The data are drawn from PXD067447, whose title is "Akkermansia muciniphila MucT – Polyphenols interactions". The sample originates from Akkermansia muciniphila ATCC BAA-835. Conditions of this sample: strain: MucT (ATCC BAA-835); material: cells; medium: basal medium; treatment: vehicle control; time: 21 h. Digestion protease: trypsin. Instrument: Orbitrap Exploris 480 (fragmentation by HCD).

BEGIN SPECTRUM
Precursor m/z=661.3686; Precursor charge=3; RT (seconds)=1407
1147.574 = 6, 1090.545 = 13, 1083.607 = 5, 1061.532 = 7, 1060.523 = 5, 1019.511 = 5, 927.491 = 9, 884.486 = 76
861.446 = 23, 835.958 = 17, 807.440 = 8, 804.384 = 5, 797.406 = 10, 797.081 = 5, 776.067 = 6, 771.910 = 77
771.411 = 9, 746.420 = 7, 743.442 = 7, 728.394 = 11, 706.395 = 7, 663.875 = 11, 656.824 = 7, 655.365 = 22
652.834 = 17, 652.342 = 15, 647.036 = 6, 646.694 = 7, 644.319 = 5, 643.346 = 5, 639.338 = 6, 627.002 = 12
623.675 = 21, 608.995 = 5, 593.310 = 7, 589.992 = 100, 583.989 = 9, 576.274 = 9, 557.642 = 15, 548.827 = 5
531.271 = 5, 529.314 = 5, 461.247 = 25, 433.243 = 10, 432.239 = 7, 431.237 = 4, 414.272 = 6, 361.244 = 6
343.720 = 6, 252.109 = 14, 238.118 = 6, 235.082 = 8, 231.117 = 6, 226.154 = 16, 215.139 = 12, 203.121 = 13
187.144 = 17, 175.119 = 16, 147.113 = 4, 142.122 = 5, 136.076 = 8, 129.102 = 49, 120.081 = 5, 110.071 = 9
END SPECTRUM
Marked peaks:
* 175.119 = y1 +R
* 343.720 = y5(2+)
* 548.827 = y9(2+)
* 663.875 = y11(2+) +TE
* 728.394 = y12(2+) +E
* 771.910 = y13(2+) +S
* 835.958 = y14(2+) +K
* 557.642 = y14(3+)
* 884.486 = y15(2+) +P
* 589.992 = y15(3+)
* 623.675 = y16(3+) +T
* 215.139 = b2 +IT
* 639.338 = b6-NH3
* 187.144 = a2
* 655.365 = precursor-H2O(3+)
Peptide call: ITPKSETELAPEERLLR (near certain)
Formula: C86H148N24O29
Mass error: -0.2 ppm
Intensity explained: 48%
Cleavages seen: 9 of 16
Neutral mass: 1981.084 Da
Stretches of unproven order: T7-E8, L9-E12, E13-L16
Looks chimeric with: LTFRLDDSAQR, 2+, precursor 661.35. Ions: y4 461.247, y5 576.274, b6 746.420, y7 804.384, b7 861.446, b9 1019.511, b10 1147.574